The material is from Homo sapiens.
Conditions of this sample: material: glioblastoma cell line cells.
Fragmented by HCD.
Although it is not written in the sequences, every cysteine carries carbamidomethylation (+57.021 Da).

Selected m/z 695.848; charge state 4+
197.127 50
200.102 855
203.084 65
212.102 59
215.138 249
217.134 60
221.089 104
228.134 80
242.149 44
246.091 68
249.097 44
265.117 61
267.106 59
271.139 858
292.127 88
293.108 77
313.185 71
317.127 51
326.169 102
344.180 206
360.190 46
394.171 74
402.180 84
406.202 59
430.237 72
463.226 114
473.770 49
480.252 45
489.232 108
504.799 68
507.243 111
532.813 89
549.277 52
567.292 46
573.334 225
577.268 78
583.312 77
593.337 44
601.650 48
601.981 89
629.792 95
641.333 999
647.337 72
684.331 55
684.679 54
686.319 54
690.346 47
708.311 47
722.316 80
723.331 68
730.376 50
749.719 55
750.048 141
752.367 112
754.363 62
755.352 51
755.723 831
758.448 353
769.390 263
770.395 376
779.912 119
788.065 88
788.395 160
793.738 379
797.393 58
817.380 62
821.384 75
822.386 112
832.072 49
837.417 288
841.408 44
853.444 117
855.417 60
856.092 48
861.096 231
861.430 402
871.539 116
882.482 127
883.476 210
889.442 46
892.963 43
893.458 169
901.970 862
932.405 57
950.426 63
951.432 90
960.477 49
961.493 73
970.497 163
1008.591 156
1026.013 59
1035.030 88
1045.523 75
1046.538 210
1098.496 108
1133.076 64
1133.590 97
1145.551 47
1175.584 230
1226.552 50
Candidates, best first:
* (+43.01)-GVAMNPVEHPFGGGNHQHIGKPSTIR (0.99)
Mods: carbamylation on the N-terminus; Calculated mass: 2779.3725 Da; Intensity explained: 53%; Taxon: Homo sapiens; Neutral mass: 2779.363 Da; Order not fixed by the main ion series: G1-V2, P6-V7, G12-Q17, G20-K21, P22-R26
Interpreted peaks: {"197.127": "internal PV", "200.102": "b(2)", "203.084": "internal AM", "212.102": "internal NP", "246.091": "internal MN", "249.097": "internal EH-H2O", "267.106": "internal EH", "271.139": "b(3)", "313.185": "internal KPS", "317.127": "internal AMN", "326.169": "internal PVE", "402.180": "b(4)", "463.226": "internal PVEH", "504.799": "y(9) 2+", "573.334": "y(5)", "601.650": "y(17) 3+", "601.981": "y(17) 3+ isotope", "647.337": "y(18) 3+", "690.346": "y(19) 3+", "755.723": "y(21) 3+", "758.448": "y(7)", "779.912": "y(15) 2+", "793.738": "y(22) 3+", "837.417": "y(23) 3+", "853.444": "y(16) 2+", "861.096": "y(24) 3+", "861.430": "y(24) 3+ isotope", "871.539": "y(8)", "892.963": "y(17)-H2O 2+", "893.458": "y(17)-NH3 2+", "901.970": "y(17) 2+", "961.493": "y(18)-H2O 2+", "970.497": "y(18) 2+", "1008.591": "y(9)", "1026.013": "y(19)-H2O 2+", "1035.030": "y(19) 2+", "1133.076": "y(21) 2+"}
Looks chimeric with: TIEYLQPNPASR (2+, m/z 694.86): b(2) 215.138, b(3) 344.180, y(4) 430.237, b(4) 507.243, y(6) 641.333, y(7) 769.390